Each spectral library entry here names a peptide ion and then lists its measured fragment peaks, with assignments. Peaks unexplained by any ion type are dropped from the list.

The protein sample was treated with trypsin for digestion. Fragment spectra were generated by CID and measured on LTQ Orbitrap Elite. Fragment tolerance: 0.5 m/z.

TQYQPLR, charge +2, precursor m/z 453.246
731.50:37 (b6)
677.43:39 (y5 M+1)
676.46:999 (y5)
659.45:37 (y5-NH3)
618.38:62 (b5)
521.32:83 (b4)
513.40:211 (y4)
393.39:117 (b3)
385.35:330 (y3)
375.28:38 (b3-H2O)
230.16:284 (b2)
212.12:33 (b2-H2O)
175.13:36 (y1)
Confidence in the match: near certain, 99%

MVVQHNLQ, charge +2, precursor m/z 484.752
823.45:241 (b7 M+1)
822.45:798 (b7)
739.40:232 (y6 M+1)
738.39:999 (y6)
709.43:111 (b6)
639.38:233 (y5)
622.36:157 (y5-NH3)
595.33:117 (b5)
511.33:158 (y4)
369.74:245 (y6 2+)
231.12:329 (b2)
203.12:350 (a2)
147.07:132 (y1)
Confidence in the match: near certain, 99%